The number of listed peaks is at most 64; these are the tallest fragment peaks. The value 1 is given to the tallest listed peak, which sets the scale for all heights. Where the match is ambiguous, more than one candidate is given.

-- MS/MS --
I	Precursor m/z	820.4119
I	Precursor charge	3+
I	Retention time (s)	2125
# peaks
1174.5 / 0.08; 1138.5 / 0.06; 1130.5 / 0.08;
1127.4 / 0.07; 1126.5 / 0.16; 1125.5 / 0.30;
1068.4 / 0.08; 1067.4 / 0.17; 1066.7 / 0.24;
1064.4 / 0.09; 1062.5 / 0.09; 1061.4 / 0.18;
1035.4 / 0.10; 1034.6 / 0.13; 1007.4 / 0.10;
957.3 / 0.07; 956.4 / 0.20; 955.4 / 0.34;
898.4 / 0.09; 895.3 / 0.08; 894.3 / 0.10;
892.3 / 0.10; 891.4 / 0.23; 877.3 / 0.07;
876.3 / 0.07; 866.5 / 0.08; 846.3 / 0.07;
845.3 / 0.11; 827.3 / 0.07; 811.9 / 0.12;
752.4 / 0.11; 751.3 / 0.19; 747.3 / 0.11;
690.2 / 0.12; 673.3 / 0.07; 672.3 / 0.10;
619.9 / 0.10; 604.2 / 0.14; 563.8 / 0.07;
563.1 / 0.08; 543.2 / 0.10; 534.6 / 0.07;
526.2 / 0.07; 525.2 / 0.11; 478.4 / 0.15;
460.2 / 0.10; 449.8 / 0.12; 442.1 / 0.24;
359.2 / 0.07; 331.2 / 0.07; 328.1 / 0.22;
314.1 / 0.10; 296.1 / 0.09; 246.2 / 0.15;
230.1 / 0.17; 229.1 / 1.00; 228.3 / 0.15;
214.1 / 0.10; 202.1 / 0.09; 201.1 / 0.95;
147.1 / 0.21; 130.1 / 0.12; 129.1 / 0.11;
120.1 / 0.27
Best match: DIVPSEQTFGFLGLGM(ox)M(ox)GSTIVK [0.99]
Mass error: +0.6 ppm
Share of listed intensity explained: 57%
Bonds covered: 13 of 22
Taxon: Drosophila melanogaster
Measured neutral mass: 2458.214 Da
Residues the ladder does not order: D1-I2, P4-F11, G18-S19
Assignments: 147.1: y1, 246.2: y2, 359.2: y3, 460.2: y4, 604.2: y6, 751.3: y7, 898.4: y8, 449.8: y8++, 955.4: y9, 478.4: y9++, 534.6: y10++, 1125.5: y11, 563.1: y11++, 619.9: y12++, 1066.7: y20++, 229.1: b2, 328.1: b3, 129.1: y1-H2O, 130.1: y1-NH3, 201.1: a2, 120.1: F immonium, 752.4: y7 13C, 956.4: y9 13C, 1126.5: y11 13C

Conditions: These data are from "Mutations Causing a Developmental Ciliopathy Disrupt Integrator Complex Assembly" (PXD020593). The study covers Drosophila melanogaster and Homo sapiens. Proteolysis was carried out with trypsin. Mass spectrometer: Orbitrap Fusion. Fragment masses are of low resolution, good to about 0.5 m/z.